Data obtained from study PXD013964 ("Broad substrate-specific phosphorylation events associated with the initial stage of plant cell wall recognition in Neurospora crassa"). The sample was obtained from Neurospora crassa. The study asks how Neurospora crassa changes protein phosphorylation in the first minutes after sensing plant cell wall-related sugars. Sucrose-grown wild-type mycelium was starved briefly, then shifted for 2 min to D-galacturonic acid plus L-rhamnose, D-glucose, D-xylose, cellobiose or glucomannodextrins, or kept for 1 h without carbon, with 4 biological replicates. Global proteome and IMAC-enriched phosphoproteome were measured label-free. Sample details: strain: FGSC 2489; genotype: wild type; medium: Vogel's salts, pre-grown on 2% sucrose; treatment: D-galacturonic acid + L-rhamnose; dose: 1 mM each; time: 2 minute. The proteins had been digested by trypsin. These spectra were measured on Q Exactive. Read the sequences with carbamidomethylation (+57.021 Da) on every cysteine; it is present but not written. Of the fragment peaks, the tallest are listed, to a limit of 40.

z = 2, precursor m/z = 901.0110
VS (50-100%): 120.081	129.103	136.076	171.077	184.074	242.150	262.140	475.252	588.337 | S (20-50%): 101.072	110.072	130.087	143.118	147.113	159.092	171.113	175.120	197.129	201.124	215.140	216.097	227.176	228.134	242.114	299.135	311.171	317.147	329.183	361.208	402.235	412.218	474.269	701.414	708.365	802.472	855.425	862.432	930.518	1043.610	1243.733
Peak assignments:
imm Q: 101.072
y1-H2O: 129.103
y1-NH3: 130.087
int GL-CO: 143.118
y1: 147.113
b2-H2O: 171.077
int GL: 171.113
int TL-H2O: 197.129
int SL: 201.124
int TL: 215.140
int QS: 216.097
int LL: 227.176
int LN: 228.134
b3-H2O: 242.114
int LQ: 242.150
y2: 262.140
b4-H2O: 299.135
int LQS-H2O: 311.171
b4: 317.147
int LQS: 329.183
y3: 361.208
b5-H2O: 412.218
y4: 475.252
y5: 588.337
y6: 701.414
y7: 802.472
y8: 930.518
y9: 1043.610
y11: 1243.733
Candidate: TSAGLQSLLQTLLNVDK
Confidence in the match: 99%
Other candidates: -
Mods: none
Monoisotopic mass: 1799.9993 Da
Error: +4.5 ppm
Bond coverage: 11 of 16
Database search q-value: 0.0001
Source protein: SWR1-complex protein 4 (crc-1, Q870Q1)
Protein's organism: Neurospora crassa
Neutral mass: 1800.007 Da